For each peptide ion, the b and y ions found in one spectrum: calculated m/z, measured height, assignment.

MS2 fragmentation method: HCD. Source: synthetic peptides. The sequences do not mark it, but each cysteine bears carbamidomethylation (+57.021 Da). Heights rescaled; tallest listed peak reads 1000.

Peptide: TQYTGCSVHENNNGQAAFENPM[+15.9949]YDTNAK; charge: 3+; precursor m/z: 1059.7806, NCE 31
BEGIN PEAKS
1487.6471;191 [y13]
1474.6141;74 [y26++]
1416.6100;181 [y12]
1345.5729;267 [y11]
1198.5045;198 [y10]
1163.4786;62 [b10]
1069.4619;414 [y9]
955.4189;885 [y8]
881.3659;186 [b16++]
845.8474;55 [b15++]
781.8181;82 [b14++]
711.3308;218 [y6]
548.2675;201 [y5]
535.2346;51 [y9++]
478.2131;321 [y8++]
433.2405;225 [y4]
393.1768;229 [b3]
332.1928;81 [y3]
230.1135;1000 [b2]
END PEAKS

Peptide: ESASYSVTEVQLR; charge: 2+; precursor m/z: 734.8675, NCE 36
BEGIN PEAKS
1252.6532;91 [y11]
1181.6161;289 [y10]
1094.5841;360 [y9]
931.5208;1000 [y8]
844.4887;363 [y7]
745.4203;692 [y6]
644.3726;157 [y5]
515.3300;269 [y4]
416.2616;101 [y3]
375.1510;23 [b4]
288.2030;67 [y2]
288.1190;50 [b3]
217.0819;96 [b2]
175.1190;206 [y1]
END PEAKS

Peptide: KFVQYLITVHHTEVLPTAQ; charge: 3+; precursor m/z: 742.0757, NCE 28
BEGIN PEAKS
1229.7041;17 [b10]
1092.6451;21 [b9]
1048.5624;8 [y18++]
1039.5753;158 [b18++]
1004.0568;130 [b17++]
993.5768;10 [b8]
953.5329;39 [b16++]
905.0065;1000 [b15++]
892.5291;42 [b7]
848.4645;633 [b14++]
798.9303;216 [b13++]
779.4450;45 [b6]
734.4090;49 [b12++]
683.8851;38 [b11++]
666.3610;23 [b5]
615.3557;7 [b10++]
529.2980;42 [y5]
503.2976;13 [b4]
416.2140;478 [y4]
375.2391;23 [b3]
319.1612;33 [y3]
276.1707;14 [b2]
218.1135;389 [y2]
147.0764;800 [y1]
END PEAKS

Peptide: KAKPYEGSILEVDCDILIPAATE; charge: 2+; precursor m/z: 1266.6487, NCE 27
BEGIN PEAKS
1193.1222;64 [b22++]
1142.5983;81 [b21++]
1107.0797;31 [b20++]
1087.6146;28 [b10]
1071.5612;24 [b19++]
1023.0348;490 [b18++]
974.5306;37 [b9]
966.4928;292 [b17++]
909.9507;117 [b16++]
853.4087;68 [b15++]
601.3192;103 [y6]
488.2351;1000 [y5]
391.1823;15 [y4]
320.1452;26 [y3]
249.1081;15 [y2]
END PEAKS

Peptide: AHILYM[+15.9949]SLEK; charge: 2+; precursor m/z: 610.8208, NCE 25
BEGIN PEAKS
1074.5288;57 [b9]
1012.5383;840 [y8]
945.4863;25 [b8]
899.4543;632 [y7]
832.4022;27 [b7]
786.3702;278 [y6]
745.3702;23 [b6]
623.3069;62 [y5]
598.3348;38 [b5]
575.3022;284 [y9++]
476.2715;46 [y4]
435.2714;125 [b4]
416.7047;6 [b7++]
389.2395;17 [y3]
322.1874;557 [b3]
276.1554;35 [y2]
209.1033;1000 [b2]
147.1128;48 [y1]
END PEAKS